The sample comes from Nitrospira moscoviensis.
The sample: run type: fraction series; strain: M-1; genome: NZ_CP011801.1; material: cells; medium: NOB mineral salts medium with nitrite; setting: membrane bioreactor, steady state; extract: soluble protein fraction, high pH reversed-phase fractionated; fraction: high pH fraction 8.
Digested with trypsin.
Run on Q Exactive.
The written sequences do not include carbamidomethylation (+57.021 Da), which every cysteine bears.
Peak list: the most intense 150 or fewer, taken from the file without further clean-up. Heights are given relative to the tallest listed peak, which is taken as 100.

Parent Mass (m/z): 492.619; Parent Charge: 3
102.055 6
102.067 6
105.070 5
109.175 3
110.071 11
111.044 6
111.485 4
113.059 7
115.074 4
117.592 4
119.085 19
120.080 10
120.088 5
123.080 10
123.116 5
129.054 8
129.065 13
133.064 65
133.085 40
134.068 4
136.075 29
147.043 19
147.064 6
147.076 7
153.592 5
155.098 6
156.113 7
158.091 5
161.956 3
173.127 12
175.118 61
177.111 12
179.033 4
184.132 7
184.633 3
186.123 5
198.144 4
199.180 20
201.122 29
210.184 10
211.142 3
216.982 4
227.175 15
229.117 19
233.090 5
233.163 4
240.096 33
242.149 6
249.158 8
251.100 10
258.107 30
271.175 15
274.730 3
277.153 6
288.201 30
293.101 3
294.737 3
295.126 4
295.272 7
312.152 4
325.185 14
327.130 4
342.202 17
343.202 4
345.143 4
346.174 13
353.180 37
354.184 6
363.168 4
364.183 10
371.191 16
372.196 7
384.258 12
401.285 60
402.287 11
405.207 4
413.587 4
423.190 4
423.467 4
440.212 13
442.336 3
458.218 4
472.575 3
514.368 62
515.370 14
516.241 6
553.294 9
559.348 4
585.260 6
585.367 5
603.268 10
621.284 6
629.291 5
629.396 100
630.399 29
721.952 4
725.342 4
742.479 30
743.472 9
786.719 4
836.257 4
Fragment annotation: 175.118 y1, 288.201 y2, 401.285 y3, 514.368 y4, 629.396 y5, 742.479 y6, 258.107 b2, 371.191 b3, 621.284 b5, 158.091 y1-NH3, 271.175 y2-NH3, 384.258 y3-NH3, 240.096 b2-H2O, 353.180 b3-H2O, 516.241 b4-H2O, 603.268 b5-H2O, 102.055 a1, 173.127 SI-CO internal, 199.180 IL-CO internal, 201.122 SI internal, 227.175 IL internal, 229.117 LD internal, 233.090 YS-H2O internal, 242.149 QL internal, 249.158 LY-CO internal, 251.100 YS internal, 277.153 LY internal, 342.202 ILD internal, 346.174 LYS-H2O internal, 364.183 LYS internal, 136.075 immonium Y, 343.202 ILD internal isotope, 354.184 b3-H2O isotope, 372.196 b3 isotope, 402.287 y3 isotope, 515.370 y4 isotope, 630.399 y5 isotope
Best candidate: EQLYSILDILIR
Estimated confidence: 99%
Alternative assignments: none found
Modified residues: none
Chemical formula: C68H114N16O20
Calculated monoisotopic mass: 1474.8395 Da
Explained intensity: 62%
Bond coverage: 9 of 11
Protein: Negative regulator of genetic competence ClpC/MecB (clpC, A0A0K2GD33)
Residues: 713-724
Protein's organism: Nitrospira moscoviensis
Measured neutral mass: 1474.835 Da
Residues the ladder does not order: E1-Q2, Y4-S5